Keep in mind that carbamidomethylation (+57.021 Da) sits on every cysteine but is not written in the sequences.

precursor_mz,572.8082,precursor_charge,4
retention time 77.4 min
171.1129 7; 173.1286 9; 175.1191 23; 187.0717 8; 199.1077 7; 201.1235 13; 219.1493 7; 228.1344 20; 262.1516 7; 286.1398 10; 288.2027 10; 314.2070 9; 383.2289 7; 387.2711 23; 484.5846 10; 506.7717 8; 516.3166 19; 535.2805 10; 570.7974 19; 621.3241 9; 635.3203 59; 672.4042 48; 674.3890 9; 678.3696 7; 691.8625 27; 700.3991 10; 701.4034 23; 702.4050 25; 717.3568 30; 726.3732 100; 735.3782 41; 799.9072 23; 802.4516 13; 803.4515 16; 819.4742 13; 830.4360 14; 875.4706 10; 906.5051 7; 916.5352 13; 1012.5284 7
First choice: TPIAGHAQVHGAELSFVGEVLR
ID confidence: 0.99
PTMs: none
Error: -1.6 ppm
Bonds covered: 14 of 21
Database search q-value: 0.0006
Neutral mass: 2287.204 Da
Annotation: 175.1191 y1, 288.2027 y2, 387.2711 y3, 516.3166 y4, 672.4042 y6, 819.4742 y7, 906.5051 y8, 199.1077 b2, 383.2289 b4, 875.4706 b9, 1012.5284 b10, 506.7717 b10++, 535.2805 b11++, 570.7974 b12++, 635.3203 b13++, 691.8625 b14++, 735.3782 b15++, 802.4516 y7-NH3, 726.3732 b15-H2O++, 799.9072 b16-H2O++, 171.1129 a2, 173.1286 LS-CO internal, 187.0717 GE internal, 201.1235 LS internal, 228.1344 QV internal, 286.1398 VGE internal

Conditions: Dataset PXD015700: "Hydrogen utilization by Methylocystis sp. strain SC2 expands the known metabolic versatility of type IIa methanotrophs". Biological source: Methylocystis hydrogenophila. Sample details: strain: SC2; material: cells. The proteins had been digested by trypsin. Run on Q Exactive.